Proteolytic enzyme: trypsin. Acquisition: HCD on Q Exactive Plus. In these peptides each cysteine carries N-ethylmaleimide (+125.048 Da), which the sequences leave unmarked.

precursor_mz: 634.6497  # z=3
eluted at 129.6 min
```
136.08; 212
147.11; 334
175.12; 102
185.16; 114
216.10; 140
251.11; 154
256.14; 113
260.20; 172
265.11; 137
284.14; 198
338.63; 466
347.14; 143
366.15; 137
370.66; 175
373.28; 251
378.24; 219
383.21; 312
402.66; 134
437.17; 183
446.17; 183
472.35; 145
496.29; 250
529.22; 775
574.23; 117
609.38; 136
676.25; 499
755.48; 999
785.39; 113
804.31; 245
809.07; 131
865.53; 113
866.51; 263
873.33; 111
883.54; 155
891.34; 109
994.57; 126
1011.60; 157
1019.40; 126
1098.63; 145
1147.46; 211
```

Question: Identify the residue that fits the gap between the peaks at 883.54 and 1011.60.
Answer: The spacing of 128.06 matches glutamine (Q), whose residue mass is 128.06.

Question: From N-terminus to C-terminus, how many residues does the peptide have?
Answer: Residues: 16.

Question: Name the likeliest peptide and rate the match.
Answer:
  HGNGYM(+15.99)QSQQPWVLLK (near certain)

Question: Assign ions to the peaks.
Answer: y6 at 755.48; b5 at 529.22; b6 at 676.25; b6²⁺ at 338.63; y1 at 147.11; int PWV at 383.21; y7-NH3 at 866.51; y3 at 373.28; int PWVL at 496.29; b7 at 804.31; y6²⁺ at 378.24; immonium Y at 136.08; b10 at 1147.46; int PW at 284.14; b8-H2O²⁺ at 437.17; b8²⁺ at 446.17; y2 at 260.20; y8 at 1011.60; y7 at 883.54; y4 at 472.35; y9 at 1098.63; int QS at 216.10; b5²⁺ at 265.11; b4 at 366.15; int PWVLL at 609.38; b7²⁺ at 402.66; y8-NH3 at 994.57; b9 at 1019.40; b10²⁺ at 574.23; int PW-CO at 256.14; b8-H2O at 873.33; b8 at 891.34

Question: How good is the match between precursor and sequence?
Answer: Using the theoretical m/z of 634.6491, one obtains an error of +1.0 ppm.

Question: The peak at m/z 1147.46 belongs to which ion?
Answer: m/z 1147.46 is due to b10, that is, the first 10 residues (HGNGYMQSQQ), charge 1+.

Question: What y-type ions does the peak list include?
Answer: y1, y2, y3, y4, y6, y7, y8 and y9.

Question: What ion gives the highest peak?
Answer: That peak, m/z 755.48, is y6: the last 6 residues (PWVLLK), charge 1+.